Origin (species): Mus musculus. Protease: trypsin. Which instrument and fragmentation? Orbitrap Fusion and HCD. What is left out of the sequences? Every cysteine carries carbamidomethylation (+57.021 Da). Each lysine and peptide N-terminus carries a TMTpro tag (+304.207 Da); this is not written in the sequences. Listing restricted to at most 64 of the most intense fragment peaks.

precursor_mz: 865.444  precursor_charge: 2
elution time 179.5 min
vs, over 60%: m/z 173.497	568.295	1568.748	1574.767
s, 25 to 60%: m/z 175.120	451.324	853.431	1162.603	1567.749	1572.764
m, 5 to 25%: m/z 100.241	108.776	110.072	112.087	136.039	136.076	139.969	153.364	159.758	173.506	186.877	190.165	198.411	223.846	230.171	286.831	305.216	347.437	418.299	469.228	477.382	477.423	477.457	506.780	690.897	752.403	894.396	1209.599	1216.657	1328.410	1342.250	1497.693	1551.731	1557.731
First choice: SENLEGLDVYMR
Est. probability: 90%
Monoisotopic mass: 1728.8677 Da
Bonds covered: 5 of 11
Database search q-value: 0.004
Taxon: Mus musculus
Annotated peaks: imm. R-NH3 (112.087); imm. Y (136.076); y1 (175.120); intact tag (305.216); y3 (469.228); y4 (568.295); y7 (853.431); b8 (1162.603); y10 (1209.599)